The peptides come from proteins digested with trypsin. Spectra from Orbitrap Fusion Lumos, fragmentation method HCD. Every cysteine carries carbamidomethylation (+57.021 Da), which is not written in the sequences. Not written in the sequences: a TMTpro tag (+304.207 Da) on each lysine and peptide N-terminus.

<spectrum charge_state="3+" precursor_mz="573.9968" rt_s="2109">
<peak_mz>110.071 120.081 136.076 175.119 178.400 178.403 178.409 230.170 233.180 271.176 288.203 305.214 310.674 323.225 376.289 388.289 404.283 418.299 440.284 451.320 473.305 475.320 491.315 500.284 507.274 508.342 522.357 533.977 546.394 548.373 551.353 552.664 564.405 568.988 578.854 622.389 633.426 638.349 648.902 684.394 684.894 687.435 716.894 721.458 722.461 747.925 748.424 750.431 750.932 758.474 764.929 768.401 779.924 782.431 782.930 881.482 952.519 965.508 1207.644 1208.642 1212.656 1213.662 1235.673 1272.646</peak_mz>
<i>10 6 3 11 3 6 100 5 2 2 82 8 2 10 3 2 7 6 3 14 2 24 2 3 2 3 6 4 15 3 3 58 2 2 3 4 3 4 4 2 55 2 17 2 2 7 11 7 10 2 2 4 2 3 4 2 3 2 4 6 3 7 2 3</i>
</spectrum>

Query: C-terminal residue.
Arginine (R).

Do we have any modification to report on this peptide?
Yes, it has oxidation on M3.

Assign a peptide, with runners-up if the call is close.
VSM[Oxidation]IALERPDLR 0.99

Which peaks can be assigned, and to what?
175.119 is y1 +R, 288.203 is y2 +L, 500.284 is y4 +PD, 404.283 is b1 +V, 491.315 is b2 +S, 638.349 is b3 +M[Oxidation], 716.894 is b10^2+, 271.176 is y2-17, 768.401 is y6-17, 881.482 is y7-17, 952.519 is y8-17, 473.305 is b2-18, 687.435 is b4-64, 758.474 is b5-64, 764.929 is b11-17^2+, 376.289 is a1, 552.664 is precursor-64^3+, 305.214 is whole tag

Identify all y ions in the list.
y1, y2 and y4.

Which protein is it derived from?
26S proteasome non-ATPase regulatory subunit 6 (PSMD6, Q15008), residues 226 to 237.

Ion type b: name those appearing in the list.
b1, b2, b3 and b10.

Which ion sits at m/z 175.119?
m/z: 175.119 | Ion: y1 | Description: the last residue (R), charge 1+